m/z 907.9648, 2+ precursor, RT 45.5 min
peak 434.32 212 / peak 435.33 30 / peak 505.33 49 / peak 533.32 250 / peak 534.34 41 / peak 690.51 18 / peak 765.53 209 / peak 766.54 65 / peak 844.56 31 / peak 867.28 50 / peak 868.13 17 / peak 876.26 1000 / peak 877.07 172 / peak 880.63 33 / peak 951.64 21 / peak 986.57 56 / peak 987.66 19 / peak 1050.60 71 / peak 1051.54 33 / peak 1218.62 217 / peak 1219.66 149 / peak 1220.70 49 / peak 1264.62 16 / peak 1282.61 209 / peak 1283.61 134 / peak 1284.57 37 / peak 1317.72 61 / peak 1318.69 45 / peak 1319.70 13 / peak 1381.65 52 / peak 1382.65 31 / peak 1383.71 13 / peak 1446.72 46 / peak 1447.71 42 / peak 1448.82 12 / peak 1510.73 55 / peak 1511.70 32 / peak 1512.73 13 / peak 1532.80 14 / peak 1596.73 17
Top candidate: [+304.2054]-EVPSM[+15.9949]ADSLYNIR [0.90]
Mods: an iTRAQ 8-plex tag on the N-terminus and oxidation on M5 | Monoisotopic mass: 1813.9187 Da | Precursor mass error: -2.0 ppm | Share of listed intensity explained: 42% | Neutral mass: 1813.915 Da | Residues the ladder does not order: P3-M5, S8-R13
Ions assigned: 434.32 (b1), 435.33 (b1 13C), 505.33 (a2), 533.32 (b2), 534.34 (b2 13C), 765.53 (y6), 766.54 (y6 13C), 880.63 (y7), 951.64 (y8), 1050.60 (b7), 1051.54 (b7 13C), 1264.62 (y11-H2O), 1282.61 (y11), 1283.61 (y11 13C), 1381.65 (y12), 1382.65 (y12 13C), 1510.73 (b11-NH3), 1511.70 (b11-NH3 13C)

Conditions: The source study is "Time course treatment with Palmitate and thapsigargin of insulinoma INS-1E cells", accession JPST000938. The sample was sourced from Rattus rattus. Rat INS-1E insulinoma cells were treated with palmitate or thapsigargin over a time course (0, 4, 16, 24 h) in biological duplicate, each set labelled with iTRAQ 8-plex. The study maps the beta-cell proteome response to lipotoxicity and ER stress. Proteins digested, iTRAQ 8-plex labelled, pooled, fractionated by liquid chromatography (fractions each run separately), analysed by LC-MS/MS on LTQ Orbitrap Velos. Experimental condition: material: INS-1E insulinoma cells; strain: INS-1E. For digestion, trypsin was used. Instrument used: LTQ Orbitrap Velos. Fragmentation used: CID. MS2 resolution: low (0.5 m/z tolerance).